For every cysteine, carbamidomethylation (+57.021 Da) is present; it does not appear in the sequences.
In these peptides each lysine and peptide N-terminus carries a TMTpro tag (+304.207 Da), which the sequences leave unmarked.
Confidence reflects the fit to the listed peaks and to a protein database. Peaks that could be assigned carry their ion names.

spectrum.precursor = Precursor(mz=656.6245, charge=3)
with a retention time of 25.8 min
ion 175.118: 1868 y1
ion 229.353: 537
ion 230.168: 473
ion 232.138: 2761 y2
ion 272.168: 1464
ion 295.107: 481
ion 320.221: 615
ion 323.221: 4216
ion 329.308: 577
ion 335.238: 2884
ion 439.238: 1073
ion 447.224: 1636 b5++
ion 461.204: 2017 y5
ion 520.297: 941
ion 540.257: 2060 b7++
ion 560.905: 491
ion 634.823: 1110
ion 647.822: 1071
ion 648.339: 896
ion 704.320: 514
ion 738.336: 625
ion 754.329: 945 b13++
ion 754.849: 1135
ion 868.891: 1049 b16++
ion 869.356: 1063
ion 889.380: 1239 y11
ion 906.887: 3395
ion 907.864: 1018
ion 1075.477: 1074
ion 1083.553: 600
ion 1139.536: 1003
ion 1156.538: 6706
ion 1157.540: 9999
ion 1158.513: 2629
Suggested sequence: MRDADADAGGGADGGDGR [probable, 90%]
Modifications: only the fixed ones | Precursor error: -10.5 ppm | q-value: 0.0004 | Protein's organism: Homo sapiens | Measured neutral mass: 1966.852 Da

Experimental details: The study covers Homo sapiens and Bos taurus. Sample details: strain: Expi293; material: cell line tryptic peptides; treatment: Tris quench. Enzyme used for proteolysis: trypsin. For these measurements the instrument was Orbitrap Ascend and fragmentation was done by HCD.